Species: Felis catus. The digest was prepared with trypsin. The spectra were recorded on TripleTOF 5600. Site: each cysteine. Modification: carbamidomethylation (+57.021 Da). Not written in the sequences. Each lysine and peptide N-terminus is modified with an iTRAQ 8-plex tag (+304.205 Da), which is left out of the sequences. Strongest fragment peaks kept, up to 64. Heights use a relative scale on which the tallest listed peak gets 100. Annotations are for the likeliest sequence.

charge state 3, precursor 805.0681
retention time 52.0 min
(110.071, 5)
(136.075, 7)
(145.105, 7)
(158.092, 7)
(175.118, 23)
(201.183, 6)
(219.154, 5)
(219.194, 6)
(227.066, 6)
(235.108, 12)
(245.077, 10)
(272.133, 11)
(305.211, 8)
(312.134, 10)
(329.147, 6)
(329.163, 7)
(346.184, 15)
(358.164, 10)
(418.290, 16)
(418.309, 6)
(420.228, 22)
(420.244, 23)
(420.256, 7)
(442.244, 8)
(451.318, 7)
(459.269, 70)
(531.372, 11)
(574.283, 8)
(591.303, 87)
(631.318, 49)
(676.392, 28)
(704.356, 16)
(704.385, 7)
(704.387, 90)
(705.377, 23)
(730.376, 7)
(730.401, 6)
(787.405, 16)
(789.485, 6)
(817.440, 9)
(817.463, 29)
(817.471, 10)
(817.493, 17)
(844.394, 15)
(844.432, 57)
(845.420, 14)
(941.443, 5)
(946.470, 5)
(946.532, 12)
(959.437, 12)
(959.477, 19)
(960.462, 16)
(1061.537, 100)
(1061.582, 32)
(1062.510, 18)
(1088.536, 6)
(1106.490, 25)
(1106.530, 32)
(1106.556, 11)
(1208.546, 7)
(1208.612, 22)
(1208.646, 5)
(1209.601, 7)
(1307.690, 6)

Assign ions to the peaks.
175.12  y1 +R
346.18  y3 +GN
459.27  y4 +I
574.28  y5 +D
631.32  y6 +G
730.38  y7 +V
787.41  y8 +G
844.43  y9 +G
959.44  y10 +D
1106.53  y11 +F
420.24  b1 +D
591.30  b3 +GN
704.39  b4 +L
817.47  b5 +I
946.53  b6 +E
1061.54  b7 +D
1208.61  b8 +F
1307.69  b9 +V
158.09  y1-NH3
272.13  y2-NH3
329.16  y3-NH3
442.24  y4-NH3
941.44  y10-H2O
960.46  y18-NH3^2+
676.39  a4
227.07  int ED-H2O
245.08  int ED
329.15  int DGGV
358.16  int IED
305.21  cleaved tag

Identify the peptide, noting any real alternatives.
DGNLIEDFVFDGGVGDIGNR
Estimated confidence: confident

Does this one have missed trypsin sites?
None were missed.

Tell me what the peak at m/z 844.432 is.
The peak at m/z 844.432 is the ion y9, which here means the last 9 residues (GGVGDIGNR), charge 1+.